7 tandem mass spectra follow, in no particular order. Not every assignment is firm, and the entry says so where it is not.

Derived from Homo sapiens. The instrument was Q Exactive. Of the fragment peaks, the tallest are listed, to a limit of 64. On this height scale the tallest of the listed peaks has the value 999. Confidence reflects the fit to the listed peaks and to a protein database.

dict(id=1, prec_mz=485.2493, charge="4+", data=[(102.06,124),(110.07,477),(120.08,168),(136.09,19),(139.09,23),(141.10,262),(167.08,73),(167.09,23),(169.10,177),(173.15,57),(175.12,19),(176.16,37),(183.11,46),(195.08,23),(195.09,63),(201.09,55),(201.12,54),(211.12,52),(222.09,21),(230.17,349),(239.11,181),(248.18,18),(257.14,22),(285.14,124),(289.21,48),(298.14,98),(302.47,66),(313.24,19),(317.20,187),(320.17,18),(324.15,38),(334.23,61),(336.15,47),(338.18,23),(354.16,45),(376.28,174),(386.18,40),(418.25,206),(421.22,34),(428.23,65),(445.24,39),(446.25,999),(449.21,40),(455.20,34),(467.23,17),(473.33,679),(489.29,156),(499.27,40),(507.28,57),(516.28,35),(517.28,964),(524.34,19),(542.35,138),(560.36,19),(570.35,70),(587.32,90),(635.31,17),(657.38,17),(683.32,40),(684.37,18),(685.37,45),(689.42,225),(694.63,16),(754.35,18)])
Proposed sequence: (tmt)-SEAPAEVTHFS(ph)PK(tmt)
Conf.: high
Modified residues: a TMT 6/10/11-plex tag on the N-terminus, phosphorylation on S11 and a TMT 6/10/11-plex tag on K13
Explained intensity: 84%
Species: Homo sapiens
Peak identities: y1+ = 376.28, y2+ = 473.33, b1+ = 317.20, b2+ = 446.25, b3+ = 517.28, b5+ = 685.37, y3-H3PO4+ = 542.35, y4-H3PO4+ = 689.42, b2-H2O+ = 428.23, b3-H2O+ = 499.27, a1+ = 289.21, a2+ = 418.25, a3+ = 489.29, a5+ = 657.38, internal AP-CO = 141.10, internal AP = 169.10, internal VT-H2O = 183.11, internal EA = 201.09, internal VT = 201.12, internal TH-CO = 211.12, internal TH = 239.11, internal HF-CO = 257.14, internal HF = 285.14, internal EAP = 298.14, internal VTH-H2O = 320.17, internal VTH = 338.18, internal THF = 386.18, internal EVTH = 467.23, internal PAEVTH = 635.31, Imm-E = 102.06, Imm-H = 110.07, Imm-F = 120.08, tag ion = 230.17

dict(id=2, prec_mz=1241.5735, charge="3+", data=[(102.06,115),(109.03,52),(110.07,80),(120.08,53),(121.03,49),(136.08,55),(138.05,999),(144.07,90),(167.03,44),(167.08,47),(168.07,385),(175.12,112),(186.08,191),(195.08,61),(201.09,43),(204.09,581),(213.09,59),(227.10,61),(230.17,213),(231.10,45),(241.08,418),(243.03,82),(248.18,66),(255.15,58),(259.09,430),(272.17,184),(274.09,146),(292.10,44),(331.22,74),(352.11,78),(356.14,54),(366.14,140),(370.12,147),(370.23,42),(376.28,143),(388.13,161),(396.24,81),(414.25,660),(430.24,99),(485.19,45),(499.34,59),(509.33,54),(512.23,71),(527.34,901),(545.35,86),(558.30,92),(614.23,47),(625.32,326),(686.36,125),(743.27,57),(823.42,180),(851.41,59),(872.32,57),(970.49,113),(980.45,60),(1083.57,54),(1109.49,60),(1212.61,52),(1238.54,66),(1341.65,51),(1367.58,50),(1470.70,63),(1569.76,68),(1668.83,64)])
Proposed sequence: no peptide assigned

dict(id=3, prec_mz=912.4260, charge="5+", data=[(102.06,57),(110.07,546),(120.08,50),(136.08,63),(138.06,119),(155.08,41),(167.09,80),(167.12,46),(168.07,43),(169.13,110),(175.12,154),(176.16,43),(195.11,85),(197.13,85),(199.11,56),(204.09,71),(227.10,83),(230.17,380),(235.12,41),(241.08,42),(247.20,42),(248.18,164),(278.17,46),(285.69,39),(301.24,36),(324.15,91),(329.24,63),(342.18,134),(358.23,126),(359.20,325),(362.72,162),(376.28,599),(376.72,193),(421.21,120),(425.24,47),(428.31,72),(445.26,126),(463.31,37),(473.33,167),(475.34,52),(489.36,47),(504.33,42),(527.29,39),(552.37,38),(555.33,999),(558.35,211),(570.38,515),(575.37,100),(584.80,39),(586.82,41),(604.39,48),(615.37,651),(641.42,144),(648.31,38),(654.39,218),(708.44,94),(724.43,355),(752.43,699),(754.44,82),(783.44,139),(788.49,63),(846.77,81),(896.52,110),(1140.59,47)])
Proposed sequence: none found

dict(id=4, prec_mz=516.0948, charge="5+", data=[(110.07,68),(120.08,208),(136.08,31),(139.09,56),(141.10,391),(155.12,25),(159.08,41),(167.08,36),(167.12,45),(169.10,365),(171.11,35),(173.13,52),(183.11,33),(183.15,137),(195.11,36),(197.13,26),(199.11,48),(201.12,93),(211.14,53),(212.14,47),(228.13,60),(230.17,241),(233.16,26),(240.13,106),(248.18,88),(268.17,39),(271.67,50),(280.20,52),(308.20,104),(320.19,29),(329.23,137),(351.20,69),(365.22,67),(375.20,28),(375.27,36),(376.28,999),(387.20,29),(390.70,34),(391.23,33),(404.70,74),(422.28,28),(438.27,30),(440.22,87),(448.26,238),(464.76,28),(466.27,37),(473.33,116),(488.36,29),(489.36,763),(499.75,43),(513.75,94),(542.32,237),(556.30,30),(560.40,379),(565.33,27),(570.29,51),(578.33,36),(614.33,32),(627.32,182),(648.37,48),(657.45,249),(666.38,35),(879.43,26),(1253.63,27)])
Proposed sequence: no peptide assigned

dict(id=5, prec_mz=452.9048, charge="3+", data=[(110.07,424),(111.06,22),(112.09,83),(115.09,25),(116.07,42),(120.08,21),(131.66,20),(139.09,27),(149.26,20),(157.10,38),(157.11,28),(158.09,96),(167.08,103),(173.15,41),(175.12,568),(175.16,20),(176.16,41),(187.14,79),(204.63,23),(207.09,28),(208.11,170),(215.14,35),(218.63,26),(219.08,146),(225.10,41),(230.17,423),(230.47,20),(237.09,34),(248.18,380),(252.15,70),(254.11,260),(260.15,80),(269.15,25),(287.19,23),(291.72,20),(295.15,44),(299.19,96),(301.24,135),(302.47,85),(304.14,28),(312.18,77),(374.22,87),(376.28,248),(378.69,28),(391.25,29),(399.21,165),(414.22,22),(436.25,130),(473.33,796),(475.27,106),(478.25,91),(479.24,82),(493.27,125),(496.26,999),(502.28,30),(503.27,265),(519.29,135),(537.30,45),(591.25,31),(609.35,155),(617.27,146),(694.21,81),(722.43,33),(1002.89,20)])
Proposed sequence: (tmt)-S(ph)HTLLPSHR
Conf.: high
Modified residues: a TMT 6/10/11-plex tag on the N-terminus and phosphorylation on S1
Explained intensity: 47%
Species: Homo sapiens
Peak identities: y1+ = 175.12, y2+ = 312.18, y3+ = 399.21, y4+ = 496.26, y5+ = 609.35, y6+ = 722.43, y1-H2O+ = 157.11, y1-NH3+ = 158.09, y2-NH3+ = 295.15, y4-H2O+ = 478.25, y4-NH3+ = 479.24, b2-H3PO4+ = 436.25, b2-H3PO4++ = 218.63, b3-H3PO4+ = 537.30, b3-H2O+ = 617.27, b3-H3PO4++ = 269.15, Imm-H = 110.07, Imm-R-NH3 = 112.09, tag ion = 230.17

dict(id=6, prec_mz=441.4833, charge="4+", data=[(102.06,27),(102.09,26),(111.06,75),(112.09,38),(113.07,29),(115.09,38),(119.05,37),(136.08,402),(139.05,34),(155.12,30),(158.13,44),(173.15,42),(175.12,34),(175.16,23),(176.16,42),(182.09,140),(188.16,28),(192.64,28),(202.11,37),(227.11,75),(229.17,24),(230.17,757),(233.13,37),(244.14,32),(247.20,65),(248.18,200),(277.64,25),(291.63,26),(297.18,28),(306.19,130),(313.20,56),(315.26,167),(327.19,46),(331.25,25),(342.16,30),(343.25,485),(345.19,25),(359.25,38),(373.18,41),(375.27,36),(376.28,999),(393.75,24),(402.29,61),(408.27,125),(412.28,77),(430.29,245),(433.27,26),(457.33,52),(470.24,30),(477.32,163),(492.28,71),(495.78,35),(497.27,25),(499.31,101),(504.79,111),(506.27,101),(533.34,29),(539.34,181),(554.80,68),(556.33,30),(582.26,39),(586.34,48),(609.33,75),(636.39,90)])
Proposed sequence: (tmt)-LSS(ph)SASREPYK(tmt)
Conf.: low
Alternative assignments: (tmt)-LSSS(ph)ASREPYK(tmt) - very low; (tmt)-LSSSAS(ph)REPYK(tmt) - very low; (tmt)-LS(ph)SSASREPYK(tmt) - very low
Too few site-determining ions to place the modification firmly.
Species: Homo sapiens
Peak identities for the leading candidate: y1+ = 376.28, y2+ = 539.34, y3+ = 636.39, y6++ = 504.79, b1+ = 343.25, b2+ = 430.29, y1-NH3+ = 359.25, y6-H2O++ = 495.78, b2-H2O+ = 412.28, b3-H3PO4+ = 499.31, b4-H3PO4+ = 586.34, a1+ = 315.26, a2+ = 402.29, internal SR = 244.14, internal SRE = 373.18, internal SREP = 470.24, Imm-E = 102.06, Imm-R-NH3 = 112.09, Imm-Y = 136.08, tag ion = 230.17

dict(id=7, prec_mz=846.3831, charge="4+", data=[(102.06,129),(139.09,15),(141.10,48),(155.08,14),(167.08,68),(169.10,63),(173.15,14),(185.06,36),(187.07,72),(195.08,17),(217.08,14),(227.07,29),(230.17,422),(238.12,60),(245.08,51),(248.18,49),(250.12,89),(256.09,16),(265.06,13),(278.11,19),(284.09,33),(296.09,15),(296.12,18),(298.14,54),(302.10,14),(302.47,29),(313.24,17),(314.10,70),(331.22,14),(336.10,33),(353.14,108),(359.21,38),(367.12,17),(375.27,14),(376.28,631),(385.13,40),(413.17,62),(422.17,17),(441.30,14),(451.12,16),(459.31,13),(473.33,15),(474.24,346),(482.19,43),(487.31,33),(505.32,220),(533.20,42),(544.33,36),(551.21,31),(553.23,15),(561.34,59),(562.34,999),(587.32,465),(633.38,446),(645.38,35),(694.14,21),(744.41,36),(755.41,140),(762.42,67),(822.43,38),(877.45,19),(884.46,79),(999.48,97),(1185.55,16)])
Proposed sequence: none found